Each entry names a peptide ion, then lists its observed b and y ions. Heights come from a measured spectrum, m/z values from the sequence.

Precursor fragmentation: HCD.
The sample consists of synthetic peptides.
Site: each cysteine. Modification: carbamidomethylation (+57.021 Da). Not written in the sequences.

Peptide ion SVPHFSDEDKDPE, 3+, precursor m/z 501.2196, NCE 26
moz:148.060; RelativeIntensity:1; annotation:y1
moz:187.108; RelativeIntensity:20; annotation:b2
moz:245.113; RelativeIntensity:32; annotation:y2
moz:360.140; RelativeIntensity:5; annotation:y3
moz:421.219; RelativeIntensity:1; annotation:b4
moz:488.235; RelativeIntensity:1; annotation:y4
moz:603.262; RelativeIntensity:5; annotation:y5
moz:609.749; RelativeIntensity:10; annotation:y10++
moz:629.273; RelativeIntensity:1; annotation:b11++
moz:658.276; RelativeIntensity:100; annotation:y11++
moz:677.799; RelativeIntensity:1; annotation:b12++
moz:707.810; RelativeIntensity:1; annotation:y12++
moz:732.305; RelativeIntensity:2; annotation:y6
moz:847.332; RelativeIntensity:2; annotation:y7
moz:934.364; RelativeIntensity:4; annotation:y8
moz:1081.432; RelativeIntensity:9; annotation:y9

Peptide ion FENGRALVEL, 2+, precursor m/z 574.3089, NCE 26
moz:132.102; RelativeIntensity:44; annotation:y1
moz:261.145; RelativeIntensity:17; annotation:y2
moz:277.118; RelativeIntensity:20; annotation:b2
moz:360.213; RelativeIntensity:7; annotation:y3
moz:394.706; RelativeIntensity:10; annotation:b7++
moz:444.240; RelativeIntensity:15; annotation:b8++
moz:508.762; RelativeIntensity:24; annotation:b9++
moz:757.457; RelativeIntensity:9; annotation:y7
moz:788.405; RelativeIntensity:40; annotation:b7
moz:871.500; RelativeIntensity:48; annotation:y8
moz:887.473; RelativeIntensity:100; annotation:b8
moz:1000.542; RelativeIntensity:7; annotation:y9
moz:1016.516; RelativeIntensity:42; annotation:b9

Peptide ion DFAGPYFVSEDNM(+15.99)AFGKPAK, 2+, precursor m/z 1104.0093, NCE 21
moz:263.103; RelativeIntensity:5; annotation:b2
moz:315.203; RelativeIntensity:100; annotation:y3
moz:334.140; RelativeIntensity:5; annotation:b3
moz:391.161; RelativeIntensity:9; annotation:b4
moz:443.298; RelativeIntensity:5; annotation:y4
moz:500.319; RelativeIntensity:30; annotation:y5
moz:647.388; RelativeIntensity:13; annotation:y6
moz:651.277; RelativeIntensity:21; annotation:b6
moz:718.425; RelativeIntensity:9; annotation:y7
moz:798.346; RelativeIntensity:42; annotation:b7
moz:897.414; RelativeIntensity:56; annotation:b8
moz:908.932; RelativeIntensity:77; annotation:y16++
moz:937.443; RelativeIntensity:98; annotation:y17++
moz:972.962; RelativeIntensity:67; annotation:y18++
moz:979.503; RelativeIntensity:35; annotation:y9
moz:984.446; RelativeIntensity:10; annotation:b9
moz:1030.957; RelativeIntensity:5; annotation:b19++
moz:1046.496; RelativeIntensity:72; annotation:y19++
moz:1113.489; RelativeIntensity:13; annotation:b10
moz:1223.573; RelativeIntensity:15; annotation:y11
moz:1228.516; RelativeIntensity:25; annotation:b11
moz:1310.604; RelativeIntensity:89; annotation:y12
moz:1409.673; RelativeIntensity:40; annotation:y13
moz:1489.594; RelativeIntensity:9; annotation:b13
moz:1556.741; RelativeIntensity:20; annotation:y14
moz:1707.700; RelativeIntensity:7; annotation:b15
moz:1892.816; RelativeIntensity:21; annotation:b17

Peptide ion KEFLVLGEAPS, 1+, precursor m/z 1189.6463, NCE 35
moz:203.103; RelativeIntensity:34; annotation:y2
moz:258.145; RelativeIntensity:44; annotation:b2
moz:274.140; RelativeIntensity:9; annotation:y3
moz:405.213; RelativeIntensity:32; annotation:b3
moz:518.297; RelativeIntensity:58; annotation:b4
moz:573.288; RelativeIntensity:6; annotation:y6
moz:617.366; RelativeIntensity:100; annotation:b5
moz:730.450; RelativeIntensity:59; annotation:b6
moz:787.471; RelativeIntensity:20; annotation:b7
moz:916.514; RelativeIntensity:48; annotation:b8
moz:987.551; RelativeIntensity:67; annotation:b9
moz:1084.604; RelativeIntensity:3; annotation:b10

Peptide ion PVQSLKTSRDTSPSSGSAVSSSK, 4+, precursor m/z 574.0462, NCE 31
moz:147.113; RelativeIntensity:10; annotation:y1
moz:197.128; RelativeIntensity:24; annotation:b2
moz:234.145; RelativeIntensity:13; annotation:y2
moz:254.142; RelativeIntensity:9; annotation:y5++
moz:289.661; RelativeIntensity:5; annotation:y6++
moz:321.177; RelativeIntensity:17; annotation:y3
moz:325.187; RelativeIntensity:19; annotation:b3
moz:333.177; RelativeIntensity:11; annotation:y7++
moz:361.688; RelativeIntensity:4; annotation:y8++
moz:371.540; RelativeIntensity:2; annotation:b10+++
moz:405.204; RelativeIntensity:8; annotation:y9++
moz:408.209; RelativeIntensity:100; annotation:y4
moz:412.219; RelativeIntensity:10; annotation:b4
moz:434.233; RelativeIntensity:15; annotation:b12+++
moz:466.584; RelativeIntensity:17; annotation:b13+++
moz:495.595; RelativeIntensity:30; annotation:b14+++
moz:497.246; RelativeIntensity:16; annotation:y11++
moz:507.277; RelativeIntensity:100; annotation:y5
moz:524.606; RelativeIntensity:4; annotation:b15+++
moz:525.303; RelativeIntensity:6; annotation:b5
moz:543.613; RelativeIntensity:7; annotation:b16+++
moz:556.807; RelativeIntensity:4; annotation:b10++
moz:572.623; RelativeIntensity:8; annotation:b17+++
moz:578.314; RelativeIntensity:67; annotation:y6
moz:590.294; RelativeIntensity:9; annotation:y18+++
moz:596.302; RelativeIntensity:3; annotation:b18+++
moz:607.330; RelativeIntensity:7; annotation:b11++
moz:650.846; RelativeIntensity:86; annotation:b12++
moz:653.398; RelativeIntensity:2; annotation:b6
moz:656.999; RelativeIntensity:2; annotation:y20+++
moz:665.346; RelativeIntensity:47; annotation:y7
moz:687.347; RelativeIntensity:2; annotation:b21+++
moz:699.373; RelativeIntensity:3; annotation:b13++
moz:699.685; RelativeIntensity:9; annotation:y21+++
moz:722.368; RelativeIntensity:56; annotation:y8
moz:732.708; RelativeIntensity:9; annotation:y22+++
moz:742.889; RelativeIntensity:46; annotation:b14++
moz:770.366; RelativeIntensity:3; annotation:y16++
moz:786.405; RelativeIntensity:14; annotation:b15++
moz:809.400; RelativeIntensity:44; annotation:y9
moz:814.916; RelativeIntensity:23; annotation:b16++
moz:820.890; RelativeIntensity:5; annotation:y17++
moz:858.432; RelativeIntensity:18; annotation:b17++
moz:884.937; RelativeIntensity:9; annotation:y18++
moz:893.950; RelativeIntensity:15; annotation:b18++
moz:896.432; RelativeIntensity:21; annotation:y10
moz:993.485; RelativeIntensity:2; annotation:y11
moz:1300.686; RelativeIntensity:2; annotation:b12

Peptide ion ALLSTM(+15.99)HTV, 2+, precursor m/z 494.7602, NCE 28
moz:110.071; RelativeIntensity:1; annotation:Imm-H
moz:118.086; RelativeIntensity:6; annotation:y1
moz:185.128; RelativeIntensity:85; annotation:b2
moz:219.134; RelativeIntensity:3; annotation:y2
moz:298.213; RelativeIntensity:11; annotation:b3
moz:302.642; RelativeIntensity:1; annotation:y5++
moz:356.193; RelativeIntensity:17; annotation:y3
moz:385.245; RelativeIntensity:3; annotation:b4
moz:402.700; RelativeIntensity:24; annotation:y7++
moz:459.242; RelativeIntensity:4; annotation:y8++
moz:486.292; RelativeIntensity:3; annotation:b5
moz:503.228; RelativeIntensity:7; annotation:y4
moz:604.276; RelativeIntensity:25; annotation:y5
moz:691.308; RelativeIntensity:100; annotation:y6
moz:804.392; RelativeIntensity:90; annotation:y7
moz:871.434; RelativeIntensity:2; annotation:b8
moz:917.476; RelativeIntensity:3; annotation:y8

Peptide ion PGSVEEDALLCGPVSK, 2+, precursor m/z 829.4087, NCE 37
moz:147.113; RelativeIntensity:27; annotation:y1
moz:155.081; RelativeIntensity:72; annotation:b2
moz:234.145; RelativeIntensity:63; annotation:y2
moz:242.114; RelativeIntensity:100; annotation:b3
moz:341.182; RelativeIntensity:31; annotation:b4
moz:430.266; RelativeIntensity:49; annotation:y4
moz:470.225; RelativeIntensity:21; annotation:b5
moz:487.287; RelativeIntensity:83; annotation:y5
moz:599.267; RelativeIntensity:20; annotation:b6
moz:647.318; RelativeIntensity:76; annotation:y6
moz:714.294; RelativeIntensity:19; annotation:b7
moz:760.402; RelativeIntensity:49; annotation:y7
moz:785.331; RelativeIntensity:14; annotation:b8
moz:873.486; RelativeIntensity:16; annotation:y8
moz:898.415; RelativeIntensity:18; annotation:b9
moz:944.523; RelativeIntensity:20; annotation:y9
moz:1011.499; RelativeIntensity:6; annotation:b10
moz:1059.550; RelativeIntensity:16; annotation:y10
moz:1188.593; RelativeIntensity:18; annotation:y11
moz:1228.551; RelativeIntensity:5; annotation:b12
moz:1317.635; RelativeIntensity:18; annotation:y12
moz:1560.757; RelativeIntensity:5; annotation:y15

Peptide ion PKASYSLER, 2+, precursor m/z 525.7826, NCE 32
moz:175.119; RelativeIntensity:12; annotation:y1
moz:226.155; RelativeIntensity:25; annotation:b2
moz:297.192; RelativeIntensity:10; annotation:b3
moz:304.162; RelativeIntensity:1; annotation:y2
moz:384.224; RelativeIntensity:1; annotation:b4
moz:413.209; RelativeIntensity:1; annotation:y7++
moz:417.246; RelativeIntensity:2; annotation:y3
moz:477.256; RelativeIntensity:29; annotation:y8++
moz:504.278; RelativeIntensity:8; annotation:y4
moz:667.341; RelativeIntensity:9; annotation:y5
moz:754.373; RelativeIntensity:32; annotation:y6
moz:825.410; RelativeIntensity:100; annotation:y7
moz:876.446; RelativeIntensity:1; annotation:b8
moz:953.505; RelativeIntensity:15; annotation:y8

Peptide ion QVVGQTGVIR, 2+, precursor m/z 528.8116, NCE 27
moz:175.119; RelativeIntensity:10; annotation:y1
moz:228.134; RelativeIntensity:40; annotation:b2
moz:288.203; RelativeIntensity:11; annotation:y2
moz:327.203; RelativeIntensity:10; annotation:b3
moz:337.203; RelativeIntensity:4; annotation:y6++
moz:365.714; RelativeIntensity:2; annotation:y7++
moz:384.224; RelativeIntensity:7; annotation:b4
moz:387.271; RelativeIntensity:3; annotation:y3
moz:415.248; RelativeIntensity:20; annotation:y8++
moz:444.293; RelativeIntensity:27; annotation:y4
moz:464.782; RelativeIntensity:1; annotation:y9++
moz:512.283; RelativeIntensity:2; annotation:b5
moz:545.341; RelativeIntensity:54; annotation:y5
moz:613.330; RelativeIntensity:1; annotation:b6
moz:673.399; RelativeIntensity:15; annotation:y6
moz:730.421; RelativeIntensity:90; annotation:y7
moz:769.420; RelativeIntensity:1; annotation:b8
moz:829.489; RelativeIntensity:100; annotation:y8
moz:882.504; RelativeIntensity:1; annotation:b9
moz:928.557; RelativeIntensity:4; annotation:y9

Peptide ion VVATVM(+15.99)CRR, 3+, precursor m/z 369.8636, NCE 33
moz:175.119; RelativeIntensity:100; annotation:y1
moz:199.144; RelativeIntensity:46; annotation:b2
moz:246.129; RelativeIntensity:15; annotation:y3++
moz:419.705; RelativeIntensity:11; annotation:y6++
moz:455.223; RelativeIntensity:84; annotation:y7++
moz:491.251; RelativeIntensity:10; annotation:y3
moz:504.758; RelativeIntensity:32; annotation:y8++

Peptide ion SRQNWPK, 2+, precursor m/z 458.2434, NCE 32
moz:147.113; RelativeIntensity:20; annotation:y1
moz:244.140; RelativeIntensity:5; annotation:b2
moz:244.166; RelativeIntensity:84; annotation:y2
moz:336.664; RelativeIntensity:8; annotation:b5++
moz:372.199; RelativeIntensity:3; annotation:b3
moz:385.191; RelativeIntensity:3; annotation:b6++
moz:414.727; RelativeIntensity:1; annotation:y6++
moz:486.242; RelativeIntensity:62; annotation:b4
moz:544.288; RelativeIntensity:2; annotation:y4
moz:672.321; RelativeIntensity:100; annotation:b5

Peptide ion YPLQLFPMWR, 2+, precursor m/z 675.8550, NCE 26
moz:175.119; RelativeIntensity:8; annotation:y1
moz:261.123; RelativeIntensity:44; annotation:b2
moz:361.198; RelativeIntensity:3; annotation:y2
moz:374.207; RelativeIntensity:24; annotation:b3
moz:489.255; RelativeIntensity:5; annotation:y7++
moz:502.266; RelativeIntensity:28; annotation:b4
moz:545.797; RelativeIntensity:4; annotation:y8++
moz:589.292; RelativeIntensity:95; annotation:y4
moz:594.323; RelativeIntensity:100; annotation:y9++
moz:615.350; RelativeIntensity:27; annotation:b5
moz:736.360; RelativeIntensity:83; annotation:y5
moz:762.419; RelativeIntensity:19; annotation:b6
moz:849.444; RelativeIntensity:83; annotation:y6
moz:977.503; RelativeIntensity:76; annotation:y7
moz:1090.587; RelativeIntensity:57; annotation:y8
moz:1176.591; RelativeIntensity:3; annotation:b9
moz:1187.639; RelativeIntensity:6; annotation:y9